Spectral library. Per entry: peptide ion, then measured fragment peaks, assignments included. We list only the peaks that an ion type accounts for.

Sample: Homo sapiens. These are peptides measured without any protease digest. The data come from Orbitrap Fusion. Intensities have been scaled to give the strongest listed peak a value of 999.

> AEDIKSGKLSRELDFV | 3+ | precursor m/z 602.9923
[102.055, 15] = immonium E;[118.086, 78] = y1;[120.081, 158] = immonium F;[173.092, 96] = a2;[201.087, 67] = b2
[265.155, 22] = y2;[316.114, 97] = b3;[515.276, 80] = b10++;[865.441, 94] = y7;[868.465, 44] = y15++
[978.523, 43] = y8;[1250.671, 96] = y11;[1378.763, 84] = y12;[1542.812, 999] = b14;[1606.877, 234] = y14
[1689.877, 457] = b15
How sure: firm